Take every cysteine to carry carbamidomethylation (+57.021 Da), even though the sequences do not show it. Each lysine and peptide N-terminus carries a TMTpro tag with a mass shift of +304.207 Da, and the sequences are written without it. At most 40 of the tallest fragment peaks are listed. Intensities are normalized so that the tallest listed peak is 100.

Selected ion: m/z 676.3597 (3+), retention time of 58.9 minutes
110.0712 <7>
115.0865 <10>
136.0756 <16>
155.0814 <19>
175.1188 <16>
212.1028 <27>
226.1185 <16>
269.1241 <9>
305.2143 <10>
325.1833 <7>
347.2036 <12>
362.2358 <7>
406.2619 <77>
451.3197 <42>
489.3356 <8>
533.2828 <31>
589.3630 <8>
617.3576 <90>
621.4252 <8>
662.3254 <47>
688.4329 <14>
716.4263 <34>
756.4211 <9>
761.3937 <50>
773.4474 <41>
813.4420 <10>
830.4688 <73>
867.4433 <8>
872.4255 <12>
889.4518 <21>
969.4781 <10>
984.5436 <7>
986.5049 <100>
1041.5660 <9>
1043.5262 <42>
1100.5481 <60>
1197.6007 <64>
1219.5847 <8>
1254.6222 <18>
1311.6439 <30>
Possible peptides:
  TPNVGGPGGPQVEWTAR: 0.99
Modifications: only the fixed ones; Formula: C83[13C]7H140N24[15N]2O27; Theoretical neutral mass: 2026.0557 Da; Mass error: +0.8 ppm; Explained intensity: 89%; Bond coverage: 14 of 16; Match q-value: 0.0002; Protein match: Myosin heavy chain 14 (Myh14, A0A8I6A9A3); Organism: Rattus norvegicus; Measured neutral mass: 2026.057 Da; Order not fixed by the main ion series: P2-N3, T15-A16
Annotation:
y1 175.12
y3 347.20
y4 533.28
y5 662.33
y6 761.39
y7 889.45
y8 986.50
y9 1043.53
y10 1100.55
y11 1197.60
y12 1254.62
y13 1311.64
b1 406.26
b3 617.36
b4 716.43
b5 773.45
b6 830.47
b8 984.54
b9 1041.57
y7-17 872.43
y8-17 969.48
b5-17 756.42
b6-17 813.44
a3 589.36
a4 688.43
GP internal 155.08
PN internal 212.10
PQ internal 226.12
GGPG internal 269.12
whole tag 305.21

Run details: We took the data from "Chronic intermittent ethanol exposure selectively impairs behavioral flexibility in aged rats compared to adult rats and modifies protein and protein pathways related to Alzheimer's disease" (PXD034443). The analysed material came from Rattus norvegicus. Conditions of this sample: material: hippocampus; time: aged (70 weeks old at start); tmt mix: ethanol gavage and water gavage rats; fraction: 23. Protease for the digest: trypsin. The measurements were made on Q Exactive HF.